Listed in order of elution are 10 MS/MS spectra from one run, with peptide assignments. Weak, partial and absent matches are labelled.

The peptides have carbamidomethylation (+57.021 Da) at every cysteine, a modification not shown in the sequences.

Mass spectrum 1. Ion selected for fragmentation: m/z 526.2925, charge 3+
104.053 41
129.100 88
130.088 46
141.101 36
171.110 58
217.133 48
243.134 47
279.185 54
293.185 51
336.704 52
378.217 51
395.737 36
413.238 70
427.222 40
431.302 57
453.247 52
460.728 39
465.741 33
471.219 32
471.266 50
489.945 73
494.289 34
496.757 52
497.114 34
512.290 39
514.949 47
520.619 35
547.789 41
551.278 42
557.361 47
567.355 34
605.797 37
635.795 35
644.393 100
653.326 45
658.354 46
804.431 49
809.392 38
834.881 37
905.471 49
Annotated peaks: {"557.36": "y5", "279.19": "y5^2+", "644.39": "y6 +S", "804.43": "y7 +C", "905.47": "y8 +T", "453.25": "y8^2+", "496.76": "y9^2+ +S", "293.19": "b5^2+", "336.70": "b6^2+ +S", "130.09": "y1-NH3", "567.36": "b5-H2O", "378.22": "b7-H2O^2+", "520.62": "parent-NH3^3+"}
Peptide call: IKELTSTCSPIISK - more likely than not, 65%; alternatively another sequence or form - less likely, 35%

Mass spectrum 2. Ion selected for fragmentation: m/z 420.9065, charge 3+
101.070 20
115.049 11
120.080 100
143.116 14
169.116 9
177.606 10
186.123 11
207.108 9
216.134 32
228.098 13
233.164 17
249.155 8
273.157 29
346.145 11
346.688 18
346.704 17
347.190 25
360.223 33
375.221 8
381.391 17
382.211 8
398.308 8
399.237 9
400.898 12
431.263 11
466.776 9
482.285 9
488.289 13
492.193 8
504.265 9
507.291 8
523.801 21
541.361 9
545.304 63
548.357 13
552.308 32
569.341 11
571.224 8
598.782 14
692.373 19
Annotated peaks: {"360.22": "y4", "431.26": "y5 +A", "216.13": "y5^2+", "488.29": "y6 +G", "545.30": "y7 +G", "273.16": "y7^2+", "692.37": "y8 +F", "346.69": "y8^2+", "115.05": "b2 +GG", "399.24": "b4 +K[Carbamyl]I", "569.34": "b6 +GL", "186.12": "y2-H2O", "382.21": "b4-NH3", "552.31": "b6-NH3", "120.08": "imm F"}
Peptide call: GGK[Carbamyl]IGLFGGAGVGK - more likely than not, 75%; alternatively [Carbamyl]-GGKIGLFGGAGVGK - less likely, 15%

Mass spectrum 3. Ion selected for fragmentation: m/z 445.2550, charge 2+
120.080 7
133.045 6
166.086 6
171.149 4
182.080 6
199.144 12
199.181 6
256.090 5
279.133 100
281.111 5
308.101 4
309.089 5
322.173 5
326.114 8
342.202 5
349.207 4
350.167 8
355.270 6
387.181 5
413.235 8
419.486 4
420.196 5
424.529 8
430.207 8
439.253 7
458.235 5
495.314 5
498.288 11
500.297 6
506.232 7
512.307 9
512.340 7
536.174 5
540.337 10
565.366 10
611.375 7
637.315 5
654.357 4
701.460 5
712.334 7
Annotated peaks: {"182.08": "y1 +Y", "279.13": "y2 +P", "350.17": "y3 +A", "199.14": "b2 +VV", "540.34": "b5 +DLL", "611.38": "b6 +A", "171.15": "a2", "512.34": "a5", "342.20": "internal DLL", "413.24": "internal DLLA"}
Peptide call: VVDLLAPY - highly likely, 90%
Mods: none; Bonds covered: 4 of 7

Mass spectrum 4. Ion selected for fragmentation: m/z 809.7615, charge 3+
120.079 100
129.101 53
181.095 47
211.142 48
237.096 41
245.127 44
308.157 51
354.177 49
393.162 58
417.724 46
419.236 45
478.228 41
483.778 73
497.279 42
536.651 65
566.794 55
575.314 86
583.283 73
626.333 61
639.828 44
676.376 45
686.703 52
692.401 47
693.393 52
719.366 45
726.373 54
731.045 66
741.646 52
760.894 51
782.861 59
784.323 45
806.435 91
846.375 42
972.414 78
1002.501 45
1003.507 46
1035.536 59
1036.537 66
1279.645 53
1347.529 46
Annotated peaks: {"692.40": "y6", "806.44": "y7 +N", "1035.54": "y9 +QT", "1002.50": "b8", "583.28": "b9^2+ +Y", "639.83": "b10^2+ +L", "129.10": "y1-H2O", "120.08": "imm F", "1003.51": "b8 M+1", "1036.54": "y9 M+1"}
Peptide call: LEAYQHLFYLLQTNPTYLAK with an M+1 precursor - less likely, 35%; alternatively LEAYQHLFYLLQ[Deamidated]TNPTYLAK - less likely, 5%; alternatively another sequence or form - about even, 60%

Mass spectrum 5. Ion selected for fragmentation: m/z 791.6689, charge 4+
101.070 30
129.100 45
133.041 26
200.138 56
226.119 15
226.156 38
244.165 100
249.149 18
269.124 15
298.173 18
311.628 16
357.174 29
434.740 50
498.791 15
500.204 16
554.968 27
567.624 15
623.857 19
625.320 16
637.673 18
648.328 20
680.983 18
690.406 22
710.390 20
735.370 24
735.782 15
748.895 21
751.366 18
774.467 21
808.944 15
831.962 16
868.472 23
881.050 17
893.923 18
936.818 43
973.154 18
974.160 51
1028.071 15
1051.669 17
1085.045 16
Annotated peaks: {"244.17": "y2 +PK", "868.47": "y8", "434.74": "y8^2+", "498.79": "y9^2+ +K", "831.96": "y15^2+", "554.97": "y15^3+", "936.82": "y24^3+", "974.16": "b25^3+", "129.10": "y1-H2O", "226.16": "y2-H2O", "200.14": "a2", "101.07": "imm Q"}
Peptide call: NLQLDYVDLYLIHFPVSVKPGEEVIPK and a potassium ion in place of a proton (+37.956 Da), position not fixed by the fragments - about even, 40%; alternatively another sequence or form - about even, 60%

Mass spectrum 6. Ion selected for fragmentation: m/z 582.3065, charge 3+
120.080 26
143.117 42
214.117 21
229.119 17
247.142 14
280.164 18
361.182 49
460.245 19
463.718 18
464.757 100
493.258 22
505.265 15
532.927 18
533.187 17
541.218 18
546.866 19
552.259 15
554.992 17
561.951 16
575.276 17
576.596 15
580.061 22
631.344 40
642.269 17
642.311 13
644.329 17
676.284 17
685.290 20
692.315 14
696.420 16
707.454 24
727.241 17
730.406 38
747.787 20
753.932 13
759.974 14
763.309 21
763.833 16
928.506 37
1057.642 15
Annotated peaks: {"631.34": "y5", "730.41": "y6 +V", "928.51": "y8 +PT", "464.76": "y8^2+", "214.12": "b2 +[Carbamyl]-AV", "361.18": "b3 +F", "575.28": "b5 +VD", "120.08": "imm F"}
Peptide call: [Carbamyl]-AVFVDLEPTVIDEVR - about even, 40%; alternatively another sequence or form - about even, 60%

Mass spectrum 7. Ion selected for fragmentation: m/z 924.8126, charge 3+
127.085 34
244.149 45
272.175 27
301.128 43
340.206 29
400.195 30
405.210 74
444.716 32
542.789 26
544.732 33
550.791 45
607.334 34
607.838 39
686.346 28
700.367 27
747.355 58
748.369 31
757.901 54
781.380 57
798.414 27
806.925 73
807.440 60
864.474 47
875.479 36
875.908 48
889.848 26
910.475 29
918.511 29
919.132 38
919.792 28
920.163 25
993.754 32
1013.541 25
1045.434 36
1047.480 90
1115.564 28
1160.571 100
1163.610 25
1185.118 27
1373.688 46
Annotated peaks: {"405.21": "y3 +TER", "747.36": "y6 +ENV", "1047.48": "y8 +NW", "1160.57": "y9 +I", "1373.69": "y11 +NV", "550.79": "b9^2+", "607.33": "b10^2+ +I", "700.37": "b11^2+ +W", "806.93": "b13^2+ +NV", "1013.54": "b16^2+ +INW", "798.41": "b13-NH3^2+", "919.13": "parent-NH3^3+", "400.20": "internal WNV", "607.84": "b10^2+ M+1"}
Peptide call: [Carbamyl]-NVRPDYLKAIWNVINWENVTER - less likely, 20%; alternatively NVRPDYLK[Carbamyl]AIWNVINWENVTER - less likely, 10%; alternatively another sequence or form - more likely than not, 70%

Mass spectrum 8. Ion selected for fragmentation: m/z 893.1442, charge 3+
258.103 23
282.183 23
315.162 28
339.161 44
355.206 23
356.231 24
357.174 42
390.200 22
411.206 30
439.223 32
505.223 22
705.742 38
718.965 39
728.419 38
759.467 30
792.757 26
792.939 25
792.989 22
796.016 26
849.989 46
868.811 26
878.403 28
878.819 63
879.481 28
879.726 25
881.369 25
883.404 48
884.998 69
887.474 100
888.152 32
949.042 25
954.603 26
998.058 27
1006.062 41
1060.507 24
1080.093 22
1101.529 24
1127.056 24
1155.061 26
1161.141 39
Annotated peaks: {"728.42": "y14^2+", "792.94": "y15^2+ +E", "885.00": "y17^2+ +AL", "1006.06": "y19^2+ +AK[Carbamyl]", "1161.14": "y21^2+ +YF", "357.17": "b3 +ELN", "315.16": "y4-NH3", "339.16": "b3-H2O", "887.47": "parent-NH3^3+", "356.23": "internal K[Carbamyl]AL"}
Peptide call: ELNYFAK[Carbamyl]ALESPERPFLAILGGAK - less likely, 35%; alternatively another sequence or form - more likely than not, 65%

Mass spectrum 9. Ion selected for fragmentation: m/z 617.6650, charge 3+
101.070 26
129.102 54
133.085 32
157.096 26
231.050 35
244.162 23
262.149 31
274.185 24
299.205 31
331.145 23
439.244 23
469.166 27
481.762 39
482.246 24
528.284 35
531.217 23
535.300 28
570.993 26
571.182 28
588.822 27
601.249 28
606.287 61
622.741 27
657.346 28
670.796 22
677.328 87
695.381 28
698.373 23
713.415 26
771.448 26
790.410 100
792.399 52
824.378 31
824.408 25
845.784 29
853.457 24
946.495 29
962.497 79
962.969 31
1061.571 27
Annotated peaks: nothing assigned
Peptide call: not identified

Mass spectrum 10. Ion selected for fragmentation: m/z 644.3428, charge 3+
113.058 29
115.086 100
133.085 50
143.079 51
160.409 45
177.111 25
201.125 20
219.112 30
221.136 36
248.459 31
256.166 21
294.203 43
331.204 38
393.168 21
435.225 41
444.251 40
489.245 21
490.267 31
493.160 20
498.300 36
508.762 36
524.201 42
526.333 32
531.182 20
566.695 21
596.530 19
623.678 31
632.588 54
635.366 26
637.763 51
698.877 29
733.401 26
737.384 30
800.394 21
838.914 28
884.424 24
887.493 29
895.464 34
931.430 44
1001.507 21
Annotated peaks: nothing assigned
Peptide call: none found

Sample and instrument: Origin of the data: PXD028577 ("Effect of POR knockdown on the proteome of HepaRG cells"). Source species: Homo sapiens. The sample: strain: HepaRG; material: differentiated HepaRG cells. Digestion: trypsin. Instrument | 6550 iFunnel Q-TOF LC/MS.